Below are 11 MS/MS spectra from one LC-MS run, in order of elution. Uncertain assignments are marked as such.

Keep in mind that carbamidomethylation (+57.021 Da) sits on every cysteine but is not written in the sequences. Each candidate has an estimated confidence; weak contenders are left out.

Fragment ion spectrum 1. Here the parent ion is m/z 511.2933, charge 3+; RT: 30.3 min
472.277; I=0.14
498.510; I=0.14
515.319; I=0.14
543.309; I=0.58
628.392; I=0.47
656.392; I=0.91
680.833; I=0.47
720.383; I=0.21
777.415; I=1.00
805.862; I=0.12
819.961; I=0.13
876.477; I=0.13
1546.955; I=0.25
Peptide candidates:
* RPFAAIVGGS[+27.9949]KVSSK: outside chance
* RPFAAIVGGSKVS[+27.9949]SK: outside chance
* RPFAAIVGGSKVSS[+27.9949]K: outside chance
* RPFAAIVGGSK[+27.9949]VSSK: outside chance
Neutral mass: 1530.858 Da
Fragment matches (top candidate): 720.383 is y7+, 777.415 is y8+ +G, 876.477 is y9+ +V, 472.277 is b4+, 543.309 is b5+ +A, 656.392 is b6+ +I

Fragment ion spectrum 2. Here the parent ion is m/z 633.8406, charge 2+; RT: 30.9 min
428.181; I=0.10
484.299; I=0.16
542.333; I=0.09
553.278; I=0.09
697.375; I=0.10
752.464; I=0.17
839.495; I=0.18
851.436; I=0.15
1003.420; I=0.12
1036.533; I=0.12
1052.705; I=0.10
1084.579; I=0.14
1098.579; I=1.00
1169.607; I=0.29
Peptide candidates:
* PASGDSPLQLGPK: probable
Molecular formula: C55H91N15O19
Precursor error: +4.0 ppm
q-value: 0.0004
Neutral mass: 1265.667 Da
Fragment matches: 542.333 is y5+, 752.464 is y7+ +PL, 839.495 is y8+ +S, 1098.579 is y11+ +SGD, 1169.607 is y12+ +A, 428.181 is b5+

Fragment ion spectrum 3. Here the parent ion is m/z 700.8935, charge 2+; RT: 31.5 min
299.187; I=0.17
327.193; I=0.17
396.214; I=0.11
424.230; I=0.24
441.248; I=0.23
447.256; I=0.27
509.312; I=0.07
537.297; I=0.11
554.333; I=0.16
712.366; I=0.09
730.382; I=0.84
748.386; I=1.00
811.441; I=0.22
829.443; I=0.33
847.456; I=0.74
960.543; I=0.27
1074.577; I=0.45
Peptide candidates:
* AAALNIVP[+15.9949]TSTGAAK: outside chance
Neutral mass: 1399.772 Da
Fragment matches: 447.256 is y5+, 748.386 is y8+ +P[+15.9949]TS, 847.456 is y9+ +V, 424.230 is y9++, 960.543 is y10+ +I, 1074.577 is y11+ +N, 441.248 is b5+, 554.333 is b6+ +I, 730.382 is y8-H2O+, 829.443 is y9-H2O+, 537.297 is b6-NH3+

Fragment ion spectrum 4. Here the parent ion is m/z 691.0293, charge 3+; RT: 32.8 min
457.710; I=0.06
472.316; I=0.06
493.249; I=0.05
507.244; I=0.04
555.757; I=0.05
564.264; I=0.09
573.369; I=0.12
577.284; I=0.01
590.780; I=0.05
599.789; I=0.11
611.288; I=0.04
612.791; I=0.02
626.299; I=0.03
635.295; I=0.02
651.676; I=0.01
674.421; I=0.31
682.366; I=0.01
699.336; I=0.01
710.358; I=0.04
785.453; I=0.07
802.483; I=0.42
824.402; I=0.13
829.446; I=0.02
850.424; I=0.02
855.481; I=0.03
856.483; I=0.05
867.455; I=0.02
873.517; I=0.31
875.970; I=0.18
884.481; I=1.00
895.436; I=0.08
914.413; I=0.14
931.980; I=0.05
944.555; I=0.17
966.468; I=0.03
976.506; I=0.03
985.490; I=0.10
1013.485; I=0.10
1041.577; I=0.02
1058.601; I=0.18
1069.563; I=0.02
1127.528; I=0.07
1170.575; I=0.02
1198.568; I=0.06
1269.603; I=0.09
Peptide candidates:
* TW[+15.9949]GGRPENVNAAQTTLLAR: favoured
Neutral mass: 2070.066 Da
Fragment matches: 573.369 is y5+, 674.421 is y6+ +T, 802.483 is y7+ +Q, 873.517 is y8+ +A, 944.555 is y9+ +A, 1058.601 is y10+ +N, 884.481 is y17++, 914.413 is b8+, 457.710 is b8++, 1013.485 is b9+ +V, 507.244 is b9++, 1127.528 is b10+ +N, 564.264 is b10++, 1198.568 is b11+ +A, 599.789 is b11++, 1269.603 is b12+ +A, 635.295 is b12++, 699.336 is b13++ +Q, 785.453 is y7-NH3+, 856.483 is y8-NH3+, 1041.577 is y10-NH3+, 875.970 is y17-NH3++, 976.506 is y18-H2O++, 555.757 is b10-NH3++, 590.780 is b11-H2O++, 626.299 is b12-H2O++, 985.490 is a9+, 1170.575 is a11+

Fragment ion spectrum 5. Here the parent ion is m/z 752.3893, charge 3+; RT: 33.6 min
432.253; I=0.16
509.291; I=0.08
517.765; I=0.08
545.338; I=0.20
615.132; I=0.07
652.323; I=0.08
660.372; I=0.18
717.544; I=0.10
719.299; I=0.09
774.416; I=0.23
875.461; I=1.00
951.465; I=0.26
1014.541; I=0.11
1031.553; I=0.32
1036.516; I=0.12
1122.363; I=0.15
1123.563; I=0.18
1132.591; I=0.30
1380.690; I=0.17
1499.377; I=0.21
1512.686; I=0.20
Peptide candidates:
* AICIVHNE[+14.0157]TATGVTNDISAVR: outside chance
Neutral mass: 2254.146 Da
Fragment matches: 432.253 is y4+, 545.338 is y5+ +I, 660.372 is y6+ +D, 774.416 is y7+ +N, 875.461 is y8+ +T, 1031.553 is y10+ +GV, 1132.591 is y11+ +T, 951.465 is b8+, 1123.563 is b10+ +TA, 1380.690 is b13+ +TGV, 1014.541 is y10-NH3+, 517.765 is b9-H2O++

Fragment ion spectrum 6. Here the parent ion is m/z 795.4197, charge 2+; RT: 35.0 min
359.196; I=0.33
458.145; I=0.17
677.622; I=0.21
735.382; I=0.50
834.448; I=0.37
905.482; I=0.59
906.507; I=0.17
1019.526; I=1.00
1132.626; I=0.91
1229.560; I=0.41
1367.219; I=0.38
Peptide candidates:
* GVATEINAVNYVSPR: probable
Molecular formula: C69H112N20O23
Precursor error: +2.5 ppm
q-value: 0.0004
Neutral mass: 1588.825 Da
Fragment matches: 735.382 is y6+, 834.448 is y7+ +V, 905.482 is y8+ +A, 1019.526 is y9+ +N, 1132.626 is y10+ +I

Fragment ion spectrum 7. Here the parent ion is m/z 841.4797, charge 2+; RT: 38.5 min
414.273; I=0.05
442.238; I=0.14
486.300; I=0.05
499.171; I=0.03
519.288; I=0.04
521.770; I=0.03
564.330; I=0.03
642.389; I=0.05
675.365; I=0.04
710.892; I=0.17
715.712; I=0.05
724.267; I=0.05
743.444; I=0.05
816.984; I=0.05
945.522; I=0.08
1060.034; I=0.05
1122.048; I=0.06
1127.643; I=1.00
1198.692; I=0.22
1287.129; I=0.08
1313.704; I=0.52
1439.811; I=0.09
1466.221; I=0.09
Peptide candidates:
* AIAIDAPSSLTGVTPIR: probable
Molecular formula: C74H128N20O24
Precursor error: +2.3 ppm
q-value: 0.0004
Neutral mass: 1680.945 Da
Fragment matches: 486.300 is y4+, 642.389 is y6+ +GV, 743.444 is y7+ +T, 1127.643 is y11+, 564.330 is y11++, 1198.692 is y12+ +A, 1313.704 is y13+ +D

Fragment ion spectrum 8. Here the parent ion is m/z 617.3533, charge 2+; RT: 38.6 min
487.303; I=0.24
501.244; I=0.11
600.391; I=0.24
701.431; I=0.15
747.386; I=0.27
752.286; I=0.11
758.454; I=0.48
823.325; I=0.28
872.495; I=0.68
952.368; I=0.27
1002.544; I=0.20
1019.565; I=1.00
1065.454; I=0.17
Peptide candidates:
* TLFNGTLALAGR: secure
Molecular formula: C55H92N16O16
Precursor error: +3.5 ppm
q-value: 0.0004
Neutral mass: 1232.692 Da
Fragment matches: 487.303 is y5+, 701.431 is y7+ +TL, 758.454 is y8+ +G, 872.495 is y9+ +N, 1019.565 is y10+ +F

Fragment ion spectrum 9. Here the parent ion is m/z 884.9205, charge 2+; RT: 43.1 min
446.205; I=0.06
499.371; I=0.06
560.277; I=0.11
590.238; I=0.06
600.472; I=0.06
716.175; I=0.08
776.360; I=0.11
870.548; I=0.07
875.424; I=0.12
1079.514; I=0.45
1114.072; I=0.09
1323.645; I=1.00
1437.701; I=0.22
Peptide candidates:
* PSFNPFGFVTDNPSSR: probable
Molecular formula: C80H113N21O25
Precursor error: +2.7 ppm
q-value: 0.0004
Neutral mass: 1767.826 Da
Fragment matches: 560.277 is y5+, 776.360 is y7+ +TD, 875.424 is y8+ +V, 1079.514 is y10+ +GF, 1323.645 is y12+ +PF, 1437.701 is y13+ +N, 446.205 is b4+

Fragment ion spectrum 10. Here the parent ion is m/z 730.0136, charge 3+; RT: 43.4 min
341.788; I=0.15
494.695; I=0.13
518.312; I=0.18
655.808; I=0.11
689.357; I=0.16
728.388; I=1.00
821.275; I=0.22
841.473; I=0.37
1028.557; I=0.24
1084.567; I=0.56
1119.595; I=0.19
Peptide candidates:
* AGSM[+15.9949]DNGDGIAVGWLGH[+15.9949]PVFR: uncertain
Neutral mass: 2187.019 Da
Fragment matches: 518.312 is y4+, 728.388 is y6+ +GH[+15.9949], 841.473 is y7+ +L, 1084.567 is y9+ +GW, 821.275 is b9+

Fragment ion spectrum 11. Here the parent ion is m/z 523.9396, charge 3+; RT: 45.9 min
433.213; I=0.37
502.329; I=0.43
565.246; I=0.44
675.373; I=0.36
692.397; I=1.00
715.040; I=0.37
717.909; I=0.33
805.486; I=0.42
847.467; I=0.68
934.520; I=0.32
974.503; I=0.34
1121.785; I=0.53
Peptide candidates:
* MAQYAAELW[+3.9949]ELLK: uncertain
Neutral mass: 1568.797 Da
Fragment matches: 502.329 is y4+, 692.397 is y5+ +W[+3.9949], 805.486 is y6+ +L, 934.520 is y7+ +E, 565.246 is b5+, 675.373 is y5-NH3+, 433.213 is internal-ELW[+3.9949]

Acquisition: Sampled organism(s): Arabidopsis thaliana. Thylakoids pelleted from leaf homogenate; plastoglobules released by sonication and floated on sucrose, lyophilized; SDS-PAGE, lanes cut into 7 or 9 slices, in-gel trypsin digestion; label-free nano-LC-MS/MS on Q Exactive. Sample details: strain: Col-0; time: 2.5 weeks growth; medium: soil, 16 hour photoperiod. Proteins were digested with trypsin. The mass spectrometer used for acquisition was Q Exactive.